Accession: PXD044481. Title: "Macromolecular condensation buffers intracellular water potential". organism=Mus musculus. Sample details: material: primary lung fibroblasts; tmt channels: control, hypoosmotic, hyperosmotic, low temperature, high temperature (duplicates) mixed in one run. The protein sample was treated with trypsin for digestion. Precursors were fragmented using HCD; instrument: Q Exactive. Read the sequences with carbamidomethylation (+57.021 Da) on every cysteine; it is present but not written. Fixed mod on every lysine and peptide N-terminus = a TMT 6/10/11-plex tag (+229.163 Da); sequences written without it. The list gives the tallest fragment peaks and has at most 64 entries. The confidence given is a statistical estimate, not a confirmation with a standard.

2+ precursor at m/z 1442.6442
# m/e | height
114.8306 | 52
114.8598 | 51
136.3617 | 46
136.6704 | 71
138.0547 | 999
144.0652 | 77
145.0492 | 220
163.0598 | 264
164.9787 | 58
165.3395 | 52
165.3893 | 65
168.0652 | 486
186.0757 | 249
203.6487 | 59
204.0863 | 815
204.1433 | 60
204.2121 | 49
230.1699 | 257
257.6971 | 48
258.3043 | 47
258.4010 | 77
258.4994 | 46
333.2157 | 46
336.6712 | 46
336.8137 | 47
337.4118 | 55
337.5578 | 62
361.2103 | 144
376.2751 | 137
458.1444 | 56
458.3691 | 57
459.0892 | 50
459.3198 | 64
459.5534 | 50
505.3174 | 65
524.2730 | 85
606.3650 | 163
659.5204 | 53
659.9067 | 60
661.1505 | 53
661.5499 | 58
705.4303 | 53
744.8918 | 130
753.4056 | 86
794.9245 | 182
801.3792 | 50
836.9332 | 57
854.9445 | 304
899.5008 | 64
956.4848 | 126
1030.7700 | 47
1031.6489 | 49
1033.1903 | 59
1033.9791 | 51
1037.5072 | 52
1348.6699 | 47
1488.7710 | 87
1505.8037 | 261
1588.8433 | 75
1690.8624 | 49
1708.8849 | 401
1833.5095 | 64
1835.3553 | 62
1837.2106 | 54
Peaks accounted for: {"y1 +K": 376.2751, "y2 +E": 505.3174, "y3 +T": 606.3650, "y4 +V": 705.4303, "b1 +M": 361.2103, "b2 +Y": 524.2730, "b4 +YN": 801.3792, "a1": 333.2157, "ox HexNAc fragment": 138.0547, "ox HexNAc fragment": 144.0652, "ox HexNAc-2H2O": 168.0652, "ox HexNAc-H2O": 186.0757, "ox HexNAc": 204.0863, "Y0++": 753.4056, "Y1++": 854.9445, "Y2++": 956.4848, "Y3++": 1037.5072, "Y0": 1505.8037, "Y1": 1708.8849, "cleaved tag": 230.1699}
Candidate: MYYN(HexNAc2Hex6)VTEK
Probability correct: 0.90
Modifications: an N-glycan of composition HexNAc2Hex6 on N4
Error: -0.7 ppm
Matched intensity: 61%
Backbone bonds with an ion: 6 of 7
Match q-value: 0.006
Protein: Prolyl 3-hydroxylase 1 (P3h1, Q3V1T4)
Residues: 540-547
Measured neutral mass: 2883.274 Da
Stretches of unproven order: Y3-N4